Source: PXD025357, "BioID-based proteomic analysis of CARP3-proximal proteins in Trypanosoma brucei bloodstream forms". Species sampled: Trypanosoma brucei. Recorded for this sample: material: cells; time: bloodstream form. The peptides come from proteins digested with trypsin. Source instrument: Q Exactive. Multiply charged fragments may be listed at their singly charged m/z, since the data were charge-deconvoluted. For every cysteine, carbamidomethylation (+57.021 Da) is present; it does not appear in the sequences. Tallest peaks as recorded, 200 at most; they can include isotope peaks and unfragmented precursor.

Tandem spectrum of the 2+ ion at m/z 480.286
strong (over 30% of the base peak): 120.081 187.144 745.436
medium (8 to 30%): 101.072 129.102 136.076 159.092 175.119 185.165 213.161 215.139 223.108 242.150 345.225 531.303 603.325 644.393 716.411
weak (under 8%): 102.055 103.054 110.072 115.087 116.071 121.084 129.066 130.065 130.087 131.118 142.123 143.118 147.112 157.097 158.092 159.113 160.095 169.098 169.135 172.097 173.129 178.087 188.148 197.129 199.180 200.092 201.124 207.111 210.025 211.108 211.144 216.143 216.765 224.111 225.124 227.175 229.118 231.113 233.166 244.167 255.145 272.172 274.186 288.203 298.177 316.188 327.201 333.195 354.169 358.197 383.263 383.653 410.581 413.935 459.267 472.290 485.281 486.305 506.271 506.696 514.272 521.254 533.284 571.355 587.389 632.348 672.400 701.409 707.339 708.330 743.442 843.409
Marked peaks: 175.119 -> y1 +R, 274.186 -> y2 +V, 345.225 -> y3 +A, 531.303 -> y4 +W, 644.393 -> y5 +L, 745.436 -> y6 +T, 215.139 -> b2 +TI, 316.188 -> b3 +T, 158.092 -> y1-NH3, 514.272 -> y4-NH3, 197.129 -> b2-H2O, 298.177 -> b3-H2O, 187.144 -> a2, 159.092 -> imm W, 160.095 -> imm W 13C, 188.148 -> a2 13C, 216.143 -> b2 13C
Best match: TITLWAVR
Confidence in the match: very high, 99%
Calculated monoisotopic mass: 958.5600 Da | Bond coverage: 6 of 7 | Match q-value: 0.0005 | From protein: Signal recognition particle subunit SRP72 (Tb10.61.0850, Q387W1) | Residues: 487-494 | Organism: Trypanosoma brucei | Residues whose order the peaks leave open: T1-I2